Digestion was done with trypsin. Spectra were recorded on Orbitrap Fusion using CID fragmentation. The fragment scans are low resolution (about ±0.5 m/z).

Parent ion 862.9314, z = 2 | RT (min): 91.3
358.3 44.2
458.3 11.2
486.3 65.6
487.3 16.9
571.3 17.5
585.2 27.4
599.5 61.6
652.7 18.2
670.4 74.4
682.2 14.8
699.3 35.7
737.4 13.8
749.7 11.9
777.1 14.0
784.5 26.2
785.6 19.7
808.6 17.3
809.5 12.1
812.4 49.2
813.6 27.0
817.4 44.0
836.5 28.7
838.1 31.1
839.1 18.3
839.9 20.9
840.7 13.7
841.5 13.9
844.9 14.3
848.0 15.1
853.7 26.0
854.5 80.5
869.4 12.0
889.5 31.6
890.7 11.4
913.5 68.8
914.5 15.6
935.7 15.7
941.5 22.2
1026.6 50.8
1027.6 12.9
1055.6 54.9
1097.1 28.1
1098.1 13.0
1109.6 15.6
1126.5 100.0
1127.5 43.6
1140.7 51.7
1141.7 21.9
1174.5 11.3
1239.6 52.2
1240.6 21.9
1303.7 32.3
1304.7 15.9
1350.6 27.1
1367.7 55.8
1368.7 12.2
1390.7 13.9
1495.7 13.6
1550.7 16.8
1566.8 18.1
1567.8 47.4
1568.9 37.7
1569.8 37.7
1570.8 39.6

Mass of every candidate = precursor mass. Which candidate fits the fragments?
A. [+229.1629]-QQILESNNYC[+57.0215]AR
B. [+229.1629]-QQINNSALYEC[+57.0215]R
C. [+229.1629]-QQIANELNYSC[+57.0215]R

Answer: C
b and y ions matched: 8 for A, 10 for B and 19 for C.

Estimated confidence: 99%
Assigned peaks:
358.3 → b1
458.3 → a2
486.3 → b2
487.3 → b2+i
571.3 → a3
585.2 → y4
599.5 → b3
670.4 → b4
682.2 → y5-NH3
699.3 → y5
784.5 → b5
812.4 → y6
813.6 → y6+i
913.5 → b6
914.5 → b6+i
941.5 → y7
1026.6 → b7
1027.6 → b7+i
1055.6 → y8
1109.6 → y9-NH3
1126.5 → y9
1127.5 → y9+i
1140.7 → b8
1141.7 → b8+i
1239.6 → y10
1240.6 → y10+i
1303.7 → b9
1304.7 → b9+i
1350.6 → y11-NH3
1367.7 → y11
1368.7 → y11+i
1390.7 → b10
1550.7 → b11